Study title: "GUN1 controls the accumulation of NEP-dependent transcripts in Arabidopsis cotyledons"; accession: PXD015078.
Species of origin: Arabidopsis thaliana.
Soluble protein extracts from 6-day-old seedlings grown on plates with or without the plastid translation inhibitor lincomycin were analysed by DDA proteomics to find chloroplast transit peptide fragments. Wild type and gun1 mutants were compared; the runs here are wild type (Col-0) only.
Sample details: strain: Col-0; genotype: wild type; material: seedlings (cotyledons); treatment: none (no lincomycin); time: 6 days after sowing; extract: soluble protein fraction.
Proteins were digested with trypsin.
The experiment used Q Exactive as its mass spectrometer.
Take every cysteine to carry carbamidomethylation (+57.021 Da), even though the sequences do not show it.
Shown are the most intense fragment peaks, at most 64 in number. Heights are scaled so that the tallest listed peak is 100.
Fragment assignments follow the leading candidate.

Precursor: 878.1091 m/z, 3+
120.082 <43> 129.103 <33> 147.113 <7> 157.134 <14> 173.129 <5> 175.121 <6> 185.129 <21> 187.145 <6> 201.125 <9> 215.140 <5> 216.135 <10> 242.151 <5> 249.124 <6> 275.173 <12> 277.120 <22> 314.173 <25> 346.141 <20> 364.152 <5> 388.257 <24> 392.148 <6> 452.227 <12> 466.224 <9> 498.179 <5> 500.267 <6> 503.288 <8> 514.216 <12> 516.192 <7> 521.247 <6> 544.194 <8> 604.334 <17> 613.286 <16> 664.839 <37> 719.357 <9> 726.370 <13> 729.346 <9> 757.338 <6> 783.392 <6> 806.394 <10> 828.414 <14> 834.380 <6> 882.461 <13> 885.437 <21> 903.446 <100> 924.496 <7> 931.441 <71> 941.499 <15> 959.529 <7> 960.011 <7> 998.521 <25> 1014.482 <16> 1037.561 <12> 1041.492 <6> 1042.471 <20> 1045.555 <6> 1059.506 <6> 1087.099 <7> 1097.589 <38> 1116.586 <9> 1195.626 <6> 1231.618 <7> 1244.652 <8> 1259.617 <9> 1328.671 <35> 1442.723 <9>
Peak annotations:
147.113 → y1 +K
275.173 → y3 +GA
388.257 → y4 +L
503.288 → y5 +D
604.334 → y6 +T
719.357 → y7 +D
834.380 → y8 +S(+27.99)
931.441 → y9 +P
466.224 → y9++
1059.506 → y10 +Q
1259.617 → y12 +SL
806.394 → y23+++
216.135 → b2 +SK
729.346 → b7
828.414 → b8 +V
941.499 → b9 +I
998.521 → b10 +G
1097.589 → b11 +V
1244.652 → b12 +F
129.103 → y1-H2O
201.125 → y2-NH3
1041.492 → y10-H2O
1042.471 → y10-NH3
521.247 → y10-H2O++
1442.723 → b14-H2O
242.151 → internal LQ
249.124 → internal FE-CO
277.120 → internal FE
346.141 → internal FES-H2O
364.152 → internal FES
514.216 → internal PETGE
544.194 → internal PS(+27.99)DTD
613.286 → internal PETGEV
120.082 → imm(F)
Ranking:
  SKPETGEVIGVFESLQPS(+27.99)DTDLGAK (0.55)
  anything else (0.45)
Measured neutral mass: 2631.305 Da